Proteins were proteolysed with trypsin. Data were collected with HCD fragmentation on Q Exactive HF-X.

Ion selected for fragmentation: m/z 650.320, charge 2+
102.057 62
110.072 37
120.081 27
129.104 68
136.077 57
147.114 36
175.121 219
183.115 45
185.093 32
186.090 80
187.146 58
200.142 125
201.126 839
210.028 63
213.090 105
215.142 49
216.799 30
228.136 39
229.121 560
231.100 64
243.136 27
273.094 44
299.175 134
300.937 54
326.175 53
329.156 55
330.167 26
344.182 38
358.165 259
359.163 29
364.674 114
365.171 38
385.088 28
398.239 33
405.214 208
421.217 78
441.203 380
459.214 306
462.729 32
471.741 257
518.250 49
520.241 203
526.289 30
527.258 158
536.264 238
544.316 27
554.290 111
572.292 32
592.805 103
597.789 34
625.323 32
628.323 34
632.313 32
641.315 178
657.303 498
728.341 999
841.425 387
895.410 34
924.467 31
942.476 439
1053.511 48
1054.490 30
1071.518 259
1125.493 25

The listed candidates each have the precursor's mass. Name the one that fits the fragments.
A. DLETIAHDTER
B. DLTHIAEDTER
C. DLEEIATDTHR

Final answer: A, DLETIAHDTER.

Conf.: very strong, 99%
Ion assignments: 175.121 y1, 405.214 y3, 520.241 y4, 657.303 y5, 329.156 y5^2, 728.341 y6, 364.674 y6^2, 841.425 y7, 421.217 y7^2, 942.476 y8, 471.741 y8^2, 1071.518 y9, 536.264 y9^2, 592.805 y10^2, 229.121 b2, 358.165 b3, 459.214 b4, 924.467 y8-18, 1053.511 y9-18, 1054.490 y9-17, 527.258 y9-18^2, 441.203 b4-18, 554.290 b5-18, 625.323 b6-18, 201.126 a2, 330.167 a3, 641.315 prec-18^2, 187.146 internal TI-28, 213.090 internal ET-18, 215.142 internal TI, 231.100 internal ET, 243.136 internal LE, 102.057 imm E, 110.072 imm H